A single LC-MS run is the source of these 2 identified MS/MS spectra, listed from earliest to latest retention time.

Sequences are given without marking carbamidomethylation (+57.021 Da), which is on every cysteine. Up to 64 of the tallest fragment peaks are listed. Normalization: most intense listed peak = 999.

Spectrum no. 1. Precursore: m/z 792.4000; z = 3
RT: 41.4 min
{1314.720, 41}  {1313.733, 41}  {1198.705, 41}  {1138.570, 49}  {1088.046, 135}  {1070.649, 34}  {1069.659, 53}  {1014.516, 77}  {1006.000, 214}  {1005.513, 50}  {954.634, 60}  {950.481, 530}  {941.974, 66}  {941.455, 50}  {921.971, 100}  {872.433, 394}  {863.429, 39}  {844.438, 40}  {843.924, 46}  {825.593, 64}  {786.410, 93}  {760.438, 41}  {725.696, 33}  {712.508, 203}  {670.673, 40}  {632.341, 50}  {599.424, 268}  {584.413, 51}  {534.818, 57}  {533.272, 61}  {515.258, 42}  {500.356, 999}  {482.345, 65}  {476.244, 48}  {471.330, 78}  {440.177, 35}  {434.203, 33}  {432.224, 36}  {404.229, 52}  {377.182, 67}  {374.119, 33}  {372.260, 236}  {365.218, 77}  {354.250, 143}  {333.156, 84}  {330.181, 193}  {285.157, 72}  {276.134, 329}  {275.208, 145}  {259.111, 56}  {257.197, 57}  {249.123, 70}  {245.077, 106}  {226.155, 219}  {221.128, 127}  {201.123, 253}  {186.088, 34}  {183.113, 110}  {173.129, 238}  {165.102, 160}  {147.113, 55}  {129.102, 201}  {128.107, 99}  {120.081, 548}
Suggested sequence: VTFQGVGDEEDEDEIIVPKKK, probability 99%
Assignments: 500.36 (y4); 120.08 (immonium F); 950.48 (y17^2); 872.43 (y15^2); 276.13 (int FQ); 599.42 (y5); 201.12 (b2); 173.13 (a2); 226.16 (int PK); 1006.00 (y18-NH3^2); 712.51 (y6); 129.10 (y1-H2O); 330.18 (b3-H2O); 275.21 (y2); 354.25 (int PKK); 1088.05 (y19^2); 221.13 (int TF-CO); 183.11 (b2-H2O); 245.08 (int DE); 921.97 (y16^2); 786.41 (y13^2); 333.16 (int FQG); 1014.52 (y18^2); 285.16 (int QGV); 249.12 (int TF); 377.18 (int TFQ); 941.97 (y17-NH3^2); 482.35 (y4-H2O); 825.59 (y7); 533.27 (b5); 954.63 (y8); 257.20 (y2-H2O); 147.11 (y1); 1069.66 (y9); 632.34 (b6); 1005.51 (y18-H2O^2); 1138.57 (y20^2); 843.92 (y14^2); 515.26 (b5-H2O); 1198.71 (y10); 1313.73 (y11); 863.43 (y15-H2O^2); 432.22 (int FQGV); 186.09 (int QG); 434.20 (int TFQG); 725.70 (y19^3); 374.12 (int DEE)

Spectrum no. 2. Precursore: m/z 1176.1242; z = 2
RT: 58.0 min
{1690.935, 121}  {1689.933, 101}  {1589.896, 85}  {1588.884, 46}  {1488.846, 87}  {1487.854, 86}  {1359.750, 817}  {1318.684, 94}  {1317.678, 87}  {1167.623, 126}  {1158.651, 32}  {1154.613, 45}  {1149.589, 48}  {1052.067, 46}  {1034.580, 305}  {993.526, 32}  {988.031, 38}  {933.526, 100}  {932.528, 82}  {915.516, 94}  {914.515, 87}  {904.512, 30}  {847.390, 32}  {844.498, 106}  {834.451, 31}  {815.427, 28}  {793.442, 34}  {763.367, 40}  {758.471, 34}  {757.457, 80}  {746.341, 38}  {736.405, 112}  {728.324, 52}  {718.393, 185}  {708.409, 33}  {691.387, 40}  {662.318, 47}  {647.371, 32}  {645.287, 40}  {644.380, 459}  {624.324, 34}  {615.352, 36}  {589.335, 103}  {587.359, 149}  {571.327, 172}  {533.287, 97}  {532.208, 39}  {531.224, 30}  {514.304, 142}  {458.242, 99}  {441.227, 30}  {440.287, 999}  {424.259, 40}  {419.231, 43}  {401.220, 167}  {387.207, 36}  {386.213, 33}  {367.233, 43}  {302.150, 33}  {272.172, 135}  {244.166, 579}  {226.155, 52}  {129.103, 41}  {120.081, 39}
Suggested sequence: TFEGNLTTKPIN(deam)GAIFIFNPR, probability 99%
Assignments: 440.29 (int TKPI); 1359.75 (y12); 1034.58 (y9); 272.17 (y2); 1167.62 (p-NH3^2); 1690.94 (y15 13C); 1689.93 (y15); 533.29 (y4); 1318.68 (b12 13C); 1488.85 (y13 13C); 1317.68 (b12); 1487.85 (y13); 1589.90 (y14 13C); 1149.59 (y10); 662.32 (b6); 1052.07 (y19^2); 1588.88 (y14); 645.29 (b6-NH3); 763.37 (b7); 120.08 (immonium F); 532.21 (b5-NH3); 746.34 (b7-NH3); 793.44 (y6); 386.21 (y3); 847.39 (b8-NH3); 531.22 (b5-H2O)

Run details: Sample: Homo sapiens. Proteins were cut into peptides with trypsin. The experiment used HCD for fragmentation.